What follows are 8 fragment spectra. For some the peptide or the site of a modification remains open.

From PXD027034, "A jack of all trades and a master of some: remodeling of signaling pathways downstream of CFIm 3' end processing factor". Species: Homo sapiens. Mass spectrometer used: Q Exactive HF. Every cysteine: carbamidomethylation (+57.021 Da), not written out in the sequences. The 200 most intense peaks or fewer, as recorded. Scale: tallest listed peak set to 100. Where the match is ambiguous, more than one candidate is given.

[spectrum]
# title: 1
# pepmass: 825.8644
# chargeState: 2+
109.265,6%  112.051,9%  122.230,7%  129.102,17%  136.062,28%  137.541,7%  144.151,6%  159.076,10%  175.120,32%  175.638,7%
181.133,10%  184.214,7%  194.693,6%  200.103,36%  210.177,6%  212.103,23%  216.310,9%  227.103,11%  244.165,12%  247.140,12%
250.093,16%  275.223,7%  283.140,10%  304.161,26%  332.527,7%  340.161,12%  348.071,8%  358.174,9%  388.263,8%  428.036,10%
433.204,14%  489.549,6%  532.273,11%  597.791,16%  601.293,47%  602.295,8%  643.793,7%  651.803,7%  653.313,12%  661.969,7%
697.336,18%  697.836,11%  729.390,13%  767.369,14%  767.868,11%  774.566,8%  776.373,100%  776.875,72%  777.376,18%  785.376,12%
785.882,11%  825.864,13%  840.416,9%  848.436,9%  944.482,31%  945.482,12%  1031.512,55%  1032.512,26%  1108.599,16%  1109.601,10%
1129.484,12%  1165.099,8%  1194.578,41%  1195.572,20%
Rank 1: not identified
Measured neutral mass: 1649.714 Da

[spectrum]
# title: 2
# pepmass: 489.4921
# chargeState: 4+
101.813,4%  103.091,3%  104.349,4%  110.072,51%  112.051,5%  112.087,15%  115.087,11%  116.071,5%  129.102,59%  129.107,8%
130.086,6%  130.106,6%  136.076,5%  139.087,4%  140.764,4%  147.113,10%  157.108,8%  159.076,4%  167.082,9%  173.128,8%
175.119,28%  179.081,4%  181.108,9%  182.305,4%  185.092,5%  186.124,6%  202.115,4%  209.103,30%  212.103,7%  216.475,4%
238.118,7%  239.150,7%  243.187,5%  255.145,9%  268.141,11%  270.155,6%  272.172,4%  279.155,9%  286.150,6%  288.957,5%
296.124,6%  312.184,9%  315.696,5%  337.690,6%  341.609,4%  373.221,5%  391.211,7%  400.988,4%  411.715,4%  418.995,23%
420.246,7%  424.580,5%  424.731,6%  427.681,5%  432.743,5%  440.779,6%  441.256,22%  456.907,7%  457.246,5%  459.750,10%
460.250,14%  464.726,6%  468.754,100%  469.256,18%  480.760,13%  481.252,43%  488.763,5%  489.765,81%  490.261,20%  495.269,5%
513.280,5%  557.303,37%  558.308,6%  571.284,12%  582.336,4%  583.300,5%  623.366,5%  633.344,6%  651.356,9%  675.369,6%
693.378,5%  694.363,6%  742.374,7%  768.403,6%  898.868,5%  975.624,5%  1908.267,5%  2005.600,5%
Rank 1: no peptide assigned
Measured neutral mass: 1953.939 Da

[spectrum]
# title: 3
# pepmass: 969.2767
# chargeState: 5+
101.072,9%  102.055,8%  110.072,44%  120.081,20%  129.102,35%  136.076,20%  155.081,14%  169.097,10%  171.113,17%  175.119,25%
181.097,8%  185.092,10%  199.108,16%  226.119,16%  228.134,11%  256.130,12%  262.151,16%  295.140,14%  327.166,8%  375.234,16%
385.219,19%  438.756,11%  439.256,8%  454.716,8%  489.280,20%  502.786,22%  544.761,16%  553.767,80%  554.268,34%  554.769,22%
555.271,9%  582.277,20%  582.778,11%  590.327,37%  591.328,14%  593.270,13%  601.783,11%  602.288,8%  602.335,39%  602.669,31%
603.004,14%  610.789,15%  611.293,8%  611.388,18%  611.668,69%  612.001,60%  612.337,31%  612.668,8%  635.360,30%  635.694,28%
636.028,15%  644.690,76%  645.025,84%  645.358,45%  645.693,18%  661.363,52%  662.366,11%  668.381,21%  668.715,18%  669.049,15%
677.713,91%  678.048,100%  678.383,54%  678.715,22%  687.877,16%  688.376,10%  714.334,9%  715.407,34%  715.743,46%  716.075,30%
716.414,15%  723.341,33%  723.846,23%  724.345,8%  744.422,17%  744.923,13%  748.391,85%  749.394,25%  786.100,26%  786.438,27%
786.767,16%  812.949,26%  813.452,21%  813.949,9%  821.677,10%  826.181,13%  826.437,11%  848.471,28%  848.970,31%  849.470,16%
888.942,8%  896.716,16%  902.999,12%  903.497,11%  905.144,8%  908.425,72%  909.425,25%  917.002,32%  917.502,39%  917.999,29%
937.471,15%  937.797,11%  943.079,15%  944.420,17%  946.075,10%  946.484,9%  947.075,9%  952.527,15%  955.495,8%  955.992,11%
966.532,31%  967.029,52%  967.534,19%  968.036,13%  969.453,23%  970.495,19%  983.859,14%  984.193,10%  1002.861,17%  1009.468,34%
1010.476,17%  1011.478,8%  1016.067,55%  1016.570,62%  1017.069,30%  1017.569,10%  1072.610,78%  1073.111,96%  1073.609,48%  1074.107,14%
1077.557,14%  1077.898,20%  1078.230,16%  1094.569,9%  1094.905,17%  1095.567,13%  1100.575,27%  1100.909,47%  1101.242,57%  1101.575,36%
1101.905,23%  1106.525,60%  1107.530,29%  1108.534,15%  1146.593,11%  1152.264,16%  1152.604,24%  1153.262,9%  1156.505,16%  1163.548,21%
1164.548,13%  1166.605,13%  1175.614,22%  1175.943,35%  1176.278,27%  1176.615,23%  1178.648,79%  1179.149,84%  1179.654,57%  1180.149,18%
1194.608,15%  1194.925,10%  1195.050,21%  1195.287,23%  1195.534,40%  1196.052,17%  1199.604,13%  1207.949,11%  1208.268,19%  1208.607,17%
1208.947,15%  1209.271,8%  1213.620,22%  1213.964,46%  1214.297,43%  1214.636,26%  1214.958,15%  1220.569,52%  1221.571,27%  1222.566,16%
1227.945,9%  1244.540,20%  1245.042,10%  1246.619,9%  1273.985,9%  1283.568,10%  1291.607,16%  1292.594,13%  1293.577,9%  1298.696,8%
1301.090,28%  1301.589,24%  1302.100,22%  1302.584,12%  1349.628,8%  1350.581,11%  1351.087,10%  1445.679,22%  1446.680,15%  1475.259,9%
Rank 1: RLDLLHQQLQELHAHVVLPDPAATHDGPQS[Phospho]PGAGGPTCSATNLSR (75%); else RLDLLHQQLQELHAHVVLPDPAAT[Phospho]HDGPQSPGAGGPTCSATNLSR (25%)
The doubt is over which residue is modified.
Measured neutral mass: 4841.347 Da
Identified fragments under the best match: 101.072: Q immonium, 102.055: E immonium, 110.072: H immonium, 155.081: internal GP, 169.097: internal PA, 171.113: internal PT-CO, 175.119: y1, 181.097: internal PT-H2O, 199.108: internal PT, 226.119: internal PQ, 228.134: internal NL, 256.130: internal GPT, 262.151: y2, 375.234: y3, 385.219: b3, 438.756: b7++, 439.256: b7++ isotope, 454.716: y8++, 489.280: y4, 502.786: b8++, 544.761: y10-H2O++, 553.767: y10++, 554.268: y10++ isotope, 554.769: y10++ 2nd isotope, 555.271: y10++ 3rd isotope, 582.277: y11++, 582.778: y11++ isotope, 590.327: y5, 591.328: y5 isotope, 593.270: internal PAATHD, 601.783: y12-H2O++, 602.288: y12-H2O++ isotope, 610.789: y12++, 611.293: y12++ isotope, 611.388: b5, 611.668: b15+++, 612.001: b15+++ isotope, 612.337: b15+++ 2nd isotope, 612.668: b15+++ 3rd isotope, 644.690: b16+++, 645.025: b16+++ isotope, 645.358: b16+++ 2nd isotope, 645.693: b16+++ 3rd isotope, 661.363: y6, 662.366: y6 isotope, 677.713: b17+++, 678.048: b17+++ isotope, 678.383: b17+++ 2nd isotope, 678.715: b17+++ 3rd isotope, 687.877: b11++, 688.376: b11++ isotope, 714.334: y15-H2O++, 715.407: b18+++, 715.743: b18+++ isotope, 716.075: b18+++ 2nd isotope, 716.414: b18+++ 3rd isotope, 723.341: y15++, 723.846: y15++ isotope, 724.345: y15++ 2nd isotope, 744.422: b12++, 744.923: b12++ isotope, 748.391: y7, 749.394: y7 isotope, 786.100: b20+++, 786.438: b20+++ isotope, 786.767: b20+++ 2nd isotope, 812.949: b13++, 813.452: b13++ isotope, 813.949: b13++ 2nd isotope, 848.471: b14++, 848.970: b14++ isotope, 849.470: b14++ 2nd isotope, 908.425: y8, 909.425: y8 isotope, 917.002: b15++, 917.502: b15++ isotope, 917.999: b15++ 2nd isotope, 966.532: b16++, 967.029: b16++ isotope, 967.534: b16++ 2nd isotope, 968.036: b16++ 3rd isotope, 1009.468: y9, 1010.476: y9 isotope, 1011.478: y9 2nd isotope, 1016.067: b17++, 1016.570: b17++ isotope, 1017.069: b17++ 2nd isotope, 1017.569: b17++ 3rd isotope, 1072.610: b18++, 1073.111: b18++ isotope, 1073.609: b18++ 2nd isotope, 1074.107: b18++ 3rd isotope, 1077.557: b29+++, 1077.898: b29+++ isotope, 1078.230: b29+++ 2nd isotope, 1106.525: y10, 1107.530: y10 isotope, 1108.534: y10 2nd isotope, 1163.548: y11, 1164.548: y11 isotope, 1178.648: b20++, 1179.149: b20++ isotope, 1179.654: b20++ 2nd isotope, 1180.149: b20++ 3rd isotope, 1195.050: y25-H3PO4++, 1195.534: y25-H3PO4++ isotope, 1196.052: y25-H3PO4++ 2nd isotope, 1208.268: b33+++, 1208.607: b33+++ isotope, 1208.947: b33+++ 2nd isotope, 1209.271: b33+++ 3rd isotope, 1220.569: y12, 1221.571: y12 isotope, 1222.566: y12 2nd isotope, 1291.607: y13, 1292.594: y13 isotope, 1293.577: y13 2nd isotope, 1301.090: y27-H3PO4++, 1301.589: y27-H3PO4++ isotope, 1302.100: y27-H3PO4++ 2nd isotope, 1302.584: y27-H3PO4++ 3rd isotope, 1445.679: y15, 1446.680: y15 isotope

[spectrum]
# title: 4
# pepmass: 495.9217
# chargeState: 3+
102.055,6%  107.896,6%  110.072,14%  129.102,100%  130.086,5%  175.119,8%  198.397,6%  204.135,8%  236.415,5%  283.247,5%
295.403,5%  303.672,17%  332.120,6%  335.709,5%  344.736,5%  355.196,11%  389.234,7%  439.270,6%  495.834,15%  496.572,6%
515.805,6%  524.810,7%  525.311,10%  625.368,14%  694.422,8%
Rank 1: unassigned
Measured neutral mass: 1484.743 Da

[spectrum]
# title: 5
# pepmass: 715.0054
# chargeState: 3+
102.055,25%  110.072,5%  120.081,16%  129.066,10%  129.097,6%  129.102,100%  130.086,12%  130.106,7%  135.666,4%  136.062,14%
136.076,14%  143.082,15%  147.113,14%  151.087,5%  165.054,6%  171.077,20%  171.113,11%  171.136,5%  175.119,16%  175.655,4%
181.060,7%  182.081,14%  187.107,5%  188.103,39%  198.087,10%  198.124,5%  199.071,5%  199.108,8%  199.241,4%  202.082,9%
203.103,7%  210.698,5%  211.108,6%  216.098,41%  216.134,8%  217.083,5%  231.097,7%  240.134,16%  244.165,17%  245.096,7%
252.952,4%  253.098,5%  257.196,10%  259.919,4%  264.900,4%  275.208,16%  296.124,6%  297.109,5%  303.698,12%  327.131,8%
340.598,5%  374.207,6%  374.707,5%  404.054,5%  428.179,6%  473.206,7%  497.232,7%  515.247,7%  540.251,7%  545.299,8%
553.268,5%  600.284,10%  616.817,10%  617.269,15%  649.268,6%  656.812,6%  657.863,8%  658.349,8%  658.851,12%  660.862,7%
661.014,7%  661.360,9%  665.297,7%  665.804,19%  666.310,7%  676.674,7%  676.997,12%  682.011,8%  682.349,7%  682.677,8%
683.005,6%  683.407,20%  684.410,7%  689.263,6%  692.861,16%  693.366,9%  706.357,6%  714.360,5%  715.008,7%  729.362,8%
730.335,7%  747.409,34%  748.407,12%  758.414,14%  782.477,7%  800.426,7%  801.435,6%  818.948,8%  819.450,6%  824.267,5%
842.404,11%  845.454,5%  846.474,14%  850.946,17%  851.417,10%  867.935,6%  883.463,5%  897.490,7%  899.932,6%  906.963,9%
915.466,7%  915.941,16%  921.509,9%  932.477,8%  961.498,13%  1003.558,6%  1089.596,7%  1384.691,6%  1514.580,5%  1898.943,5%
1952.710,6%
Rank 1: NTETSKS[Phospho]PEKDVPM[Oxidation]VEKK (98%)
PTMs: phosphorylation on S7 and oxidation on M14
Measured neutral mass: 2141.994 Da
Identified fragments: 102.055: E immonium, 129.102: y1-H2O, 130.086: y1-NH3, 130.106: y1-H2O isotope, 147.113: y1, 188.103: a2, 198.087: b2-H2O, 199.071: b2-NH3, 216.098: b2, 257.196: y2-H2O, 275.208: y2, 327.131: b3-H2O, 374.207: y6++, 374.707: y6++ isotope, 428.179: b4-H2O, 473.206: internal PM[Oxidation]VE, 545.299: y9++, 600.284: b11-H3PO4++, 649.268: b11++, 658.349: y11++, 658.851: y11++ isotope, 676.997: y17+++, 683.407: y6-CH4SO, 684.410: y6-CH4SO isotope, 692.861: y12-H3PO4++, 693.366: y12-H3PO4++ isotope, 715.008: p+++, 730.335: b7-H3PO4, 747.409: y6, 748.407: y6 isotope, 782.477: y7-CH4SO, 800.426: y14-H3PO4++, 846.474: y7, 850.946: y15-H3PO4++, 867.935: y15-CH4SO++, 897.490: y8-CH4SO, 899.932: y15++, 915.466: y16-H3PO4++, 961.498: y8, 1089.596: y9

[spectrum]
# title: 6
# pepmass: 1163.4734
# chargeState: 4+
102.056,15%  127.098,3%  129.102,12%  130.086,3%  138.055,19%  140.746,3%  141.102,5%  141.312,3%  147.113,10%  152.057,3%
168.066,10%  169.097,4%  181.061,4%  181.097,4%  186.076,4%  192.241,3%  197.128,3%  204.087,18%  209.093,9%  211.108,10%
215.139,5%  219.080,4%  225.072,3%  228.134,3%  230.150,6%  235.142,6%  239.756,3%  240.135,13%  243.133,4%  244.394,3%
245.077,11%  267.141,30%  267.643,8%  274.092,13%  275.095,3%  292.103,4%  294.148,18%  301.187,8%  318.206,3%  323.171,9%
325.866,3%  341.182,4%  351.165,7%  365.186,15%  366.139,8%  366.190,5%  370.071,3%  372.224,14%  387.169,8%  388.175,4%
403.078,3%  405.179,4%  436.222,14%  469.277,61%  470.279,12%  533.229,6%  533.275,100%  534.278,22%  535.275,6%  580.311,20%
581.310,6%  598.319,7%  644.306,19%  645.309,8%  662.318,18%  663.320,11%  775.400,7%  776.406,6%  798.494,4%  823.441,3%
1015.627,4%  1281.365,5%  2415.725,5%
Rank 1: no confident match
Measured neutral mass: 4649.864 Da

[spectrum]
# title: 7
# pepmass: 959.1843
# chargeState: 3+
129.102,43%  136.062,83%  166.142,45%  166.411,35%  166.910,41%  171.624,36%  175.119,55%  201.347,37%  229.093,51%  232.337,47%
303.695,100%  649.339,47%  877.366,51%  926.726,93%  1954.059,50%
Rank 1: no reliable match
Measured neutral mass: 2874.531 Da

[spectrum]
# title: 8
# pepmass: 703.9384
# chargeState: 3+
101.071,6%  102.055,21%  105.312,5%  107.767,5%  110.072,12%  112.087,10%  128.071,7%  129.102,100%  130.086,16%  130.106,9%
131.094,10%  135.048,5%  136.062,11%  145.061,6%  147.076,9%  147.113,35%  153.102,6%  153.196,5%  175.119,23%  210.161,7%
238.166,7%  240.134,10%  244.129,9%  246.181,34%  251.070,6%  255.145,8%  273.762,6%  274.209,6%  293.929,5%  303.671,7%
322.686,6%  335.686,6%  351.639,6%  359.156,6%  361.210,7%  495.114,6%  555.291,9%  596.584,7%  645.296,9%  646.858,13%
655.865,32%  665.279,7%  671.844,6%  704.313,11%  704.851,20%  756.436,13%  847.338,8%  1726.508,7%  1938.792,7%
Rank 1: not identified
Measured neutral mass: 2108.793 Da